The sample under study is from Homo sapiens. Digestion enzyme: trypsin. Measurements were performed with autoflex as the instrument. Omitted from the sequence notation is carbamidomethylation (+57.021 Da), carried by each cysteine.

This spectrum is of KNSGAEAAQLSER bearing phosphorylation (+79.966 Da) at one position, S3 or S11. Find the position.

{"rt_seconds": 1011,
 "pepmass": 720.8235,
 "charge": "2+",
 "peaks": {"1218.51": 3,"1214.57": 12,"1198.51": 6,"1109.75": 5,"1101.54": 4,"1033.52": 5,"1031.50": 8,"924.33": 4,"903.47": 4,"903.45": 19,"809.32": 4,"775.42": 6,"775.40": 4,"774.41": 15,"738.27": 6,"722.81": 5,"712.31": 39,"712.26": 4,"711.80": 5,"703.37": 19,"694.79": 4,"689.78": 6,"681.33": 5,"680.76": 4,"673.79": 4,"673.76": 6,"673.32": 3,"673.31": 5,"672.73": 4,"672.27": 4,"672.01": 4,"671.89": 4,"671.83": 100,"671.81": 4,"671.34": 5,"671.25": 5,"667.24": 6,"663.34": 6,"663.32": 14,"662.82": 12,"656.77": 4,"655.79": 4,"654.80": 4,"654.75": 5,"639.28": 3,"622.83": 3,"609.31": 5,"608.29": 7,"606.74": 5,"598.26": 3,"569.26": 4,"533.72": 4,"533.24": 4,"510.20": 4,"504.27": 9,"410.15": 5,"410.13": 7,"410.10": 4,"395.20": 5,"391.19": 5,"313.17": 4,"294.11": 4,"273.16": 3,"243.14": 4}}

The fragment evidence, y(6) at 703.37, y(7) at 774.41 and y(8) at 903.45, agrees with S3 but not with S11. The site of modification is S3; the peptide is KNS(ph)GAEAAQLSER.

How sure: 99%
Peak annotations: prec-H3PO4++ (671.83) | prec-NH3++ (712.31) | y(8) (903.45) | y(6) (703.37) | y(7) (774.41) | y(12)-H3PO4 (1214.57) | y(4) (504.27) | y(10) (1031.50) | b(6) (667.24) | b(7) (738.27) | y(11) (1198.51) | y(3) (391.19) | b(3) (410.15) | b(11)++ (569.26) | b(2) (243.14) | y(12)++ (656.77) | b(8) (809.32)